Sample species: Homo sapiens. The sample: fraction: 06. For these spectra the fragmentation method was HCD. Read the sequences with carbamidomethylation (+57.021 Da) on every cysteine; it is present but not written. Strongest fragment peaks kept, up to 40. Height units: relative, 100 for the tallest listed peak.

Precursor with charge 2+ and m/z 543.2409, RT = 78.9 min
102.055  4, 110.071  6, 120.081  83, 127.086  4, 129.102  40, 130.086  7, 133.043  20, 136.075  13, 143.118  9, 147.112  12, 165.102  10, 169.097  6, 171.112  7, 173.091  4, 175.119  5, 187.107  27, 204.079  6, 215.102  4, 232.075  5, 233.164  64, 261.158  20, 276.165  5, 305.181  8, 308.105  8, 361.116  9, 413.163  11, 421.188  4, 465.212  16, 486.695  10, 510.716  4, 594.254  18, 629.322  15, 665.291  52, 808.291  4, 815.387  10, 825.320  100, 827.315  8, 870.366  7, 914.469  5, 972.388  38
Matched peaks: 147.112 [y1 +K], 305.181 [y3 +SA], 465.212 [y4 +C], 594.254 [y5 +E], 665.291 [y6 +A], 825.320 [y7 +C], 413.163 [y7²⁺], 972.388 [y8 +F], 486.695 [y8²⁺], 261.158 [b2 +IF], 421.188 [b3 +C], 129.102 [y1-H2O], 130.086 [y1-NH3], 808.291 [y7-NH3], 233.164 [a2], 204.079 [internal-CA-CO], 232.075 [internal-CA], 308.105 [internal-FC], 361.116 [internal-CAE], 102.055 [imm. E], 120.081 [imm. F], 133.043 [imm. C(cam)]
Match: IFCAECSAK
How sure: very high
Theoretical neutral mass: 1084.4682 Da
Intensity explained: 78%
Protein: Early endosome antigen 1 (EEA1, Q15075)
Residues: 1380-1388
Order not shown by the fragments: S7-A8